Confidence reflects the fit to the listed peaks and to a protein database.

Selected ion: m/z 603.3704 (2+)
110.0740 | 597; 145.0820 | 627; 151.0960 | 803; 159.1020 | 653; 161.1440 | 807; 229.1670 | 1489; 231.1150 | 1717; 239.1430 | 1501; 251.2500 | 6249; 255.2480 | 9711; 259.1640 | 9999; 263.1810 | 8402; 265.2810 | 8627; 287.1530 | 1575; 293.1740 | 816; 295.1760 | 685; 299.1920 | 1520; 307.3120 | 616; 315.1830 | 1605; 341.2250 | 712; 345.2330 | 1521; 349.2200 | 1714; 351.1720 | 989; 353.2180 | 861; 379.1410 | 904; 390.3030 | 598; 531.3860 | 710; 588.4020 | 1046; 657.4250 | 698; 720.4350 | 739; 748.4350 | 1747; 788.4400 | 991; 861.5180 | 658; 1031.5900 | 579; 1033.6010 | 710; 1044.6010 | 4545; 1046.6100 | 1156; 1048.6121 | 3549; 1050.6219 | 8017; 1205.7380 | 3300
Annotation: 788.4400 [y7]; 531.3860 [b2 +(tmtpro)-LI]; 588.4020 [b3 +G]; 748.4350 [b4 +C(cam)]; 861.5180 [b5 +I]; 390.3030 [a1]; 720.4350 [a4]; 1205.7380 [p]
Suggested sequence: (tmtpro)-LIGC(cam)IIGR
Posterior probability: 80%
Competing matches: something else, probability 20%
Precursor neutral mass: 1204.726 Da

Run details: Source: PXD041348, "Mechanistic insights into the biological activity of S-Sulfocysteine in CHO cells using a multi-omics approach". Organism(s): Cricetulus griseus. Recorded for this sample: run type: fraction series; strain: CHO-K1 GS; material: cells; extract: tryptic peptides, high pH reversed-phase fraction; fraction: fraction 4. Proteins were cut into peptides with trypsin. MS used: timsTOF Pro.